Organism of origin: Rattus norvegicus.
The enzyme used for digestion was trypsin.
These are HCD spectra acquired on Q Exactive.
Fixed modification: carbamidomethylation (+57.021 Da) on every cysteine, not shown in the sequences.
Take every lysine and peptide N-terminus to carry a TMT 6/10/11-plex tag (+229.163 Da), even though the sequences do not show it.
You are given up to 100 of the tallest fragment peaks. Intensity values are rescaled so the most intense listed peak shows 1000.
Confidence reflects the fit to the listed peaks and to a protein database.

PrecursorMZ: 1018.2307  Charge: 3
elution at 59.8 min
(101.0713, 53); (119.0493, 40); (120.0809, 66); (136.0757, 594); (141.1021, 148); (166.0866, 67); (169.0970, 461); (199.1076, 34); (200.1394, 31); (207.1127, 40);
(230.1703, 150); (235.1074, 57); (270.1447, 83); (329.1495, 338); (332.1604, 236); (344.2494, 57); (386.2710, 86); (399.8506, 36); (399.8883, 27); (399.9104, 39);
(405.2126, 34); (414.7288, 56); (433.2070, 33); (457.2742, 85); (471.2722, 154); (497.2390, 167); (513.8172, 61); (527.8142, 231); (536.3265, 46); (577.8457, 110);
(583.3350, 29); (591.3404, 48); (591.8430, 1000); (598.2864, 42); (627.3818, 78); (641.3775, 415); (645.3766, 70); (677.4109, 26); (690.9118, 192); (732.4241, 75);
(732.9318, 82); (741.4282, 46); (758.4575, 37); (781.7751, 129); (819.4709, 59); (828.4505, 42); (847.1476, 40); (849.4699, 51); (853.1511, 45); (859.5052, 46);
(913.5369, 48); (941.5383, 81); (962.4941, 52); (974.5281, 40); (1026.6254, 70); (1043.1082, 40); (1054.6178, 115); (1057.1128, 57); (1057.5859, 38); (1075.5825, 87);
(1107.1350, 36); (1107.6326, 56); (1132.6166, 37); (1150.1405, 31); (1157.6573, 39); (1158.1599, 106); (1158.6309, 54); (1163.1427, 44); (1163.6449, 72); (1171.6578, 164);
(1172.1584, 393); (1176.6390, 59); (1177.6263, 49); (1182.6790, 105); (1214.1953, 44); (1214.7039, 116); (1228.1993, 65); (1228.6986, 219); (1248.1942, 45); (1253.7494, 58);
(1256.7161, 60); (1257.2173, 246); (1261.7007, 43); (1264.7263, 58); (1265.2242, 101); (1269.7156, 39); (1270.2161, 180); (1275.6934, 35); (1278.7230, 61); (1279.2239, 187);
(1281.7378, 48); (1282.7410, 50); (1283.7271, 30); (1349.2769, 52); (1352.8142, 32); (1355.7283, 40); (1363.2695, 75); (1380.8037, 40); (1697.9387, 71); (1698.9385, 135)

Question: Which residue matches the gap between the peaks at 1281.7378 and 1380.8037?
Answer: The match is valine (V): gap 99.0659, residue mass 99.0684.

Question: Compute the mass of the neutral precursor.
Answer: Evaluating 3 × (m/z − 1.00728) gives 3051.670 Da.

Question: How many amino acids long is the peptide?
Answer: 24 residues.

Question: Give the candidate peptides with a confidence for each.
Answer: RPNSGSLIQVVTTDGKTELTPAYF 99%

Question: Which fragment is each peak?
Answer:
101.0713 → Q immonium
120.0809 → F immonium
136.0757 → Y immonium
141.1021 → internal PA-CO
166.0866 → y1
169.0970 → internal PA
199.1076 → internal TP
207.1127 → internal AY-CO
230.1703 → cleaved tag
235.1074 → internal AY
270.1447 → internal TPA
329.1495 → y2
332.1604 → internal PAY
386.2710 → b1
414.7288 → b6 2+
433.2070 → internal TPAY
471.2722 → b7 2+
497.2390 → y4
527.8142 → b8 2+
583.3350 → b9-NH3 2+
591.8430 → b9 2+
598.2864 → y5
641.3775 → b10 2+
645.3766 → internal GKTE
690.9118 → b11 2+
732.4241 → b12-H2O 2+
732.9318 → b12-H2O 2+ iso1
828.4505 → b6
849.4699 → b14 2+
913.5369 → a7
941.5383 → b7
1026.6254 → a8
1054.6178 → b8
1107.1350 → b17 2+
1107.6326 → b17 2+ iso1
1163.1427 → b18-NH3 2+
1163.6449 → b18-NH3 2+ iso1
1171.6578 → b18 2+
1172.1584 → b18 2+ iso1
1176.6390 → y20-NH3 2+
1182.6790 → b9
1228.1993 → b19 2+
1253.7494 → a10
1264.7263 → b10-NH3
1269.7156 → b20-H2O 2+
1270.2161 → b20-NH3 2+
1278.7230 → b20 2+
1281.7378 → b10
1282.7410 → b10 iso1
1352.8142 → a11
1355.7283 → y10
1380.8037 → b11
1697.9387 → b14
1698.9385 → b14 iso1

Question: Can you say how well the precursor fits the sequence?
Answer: Theoretical m/z 1018.2288; mass error +1.8 ppm.

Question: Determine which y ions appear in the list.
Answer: y1, y2, y4, y5 and y10.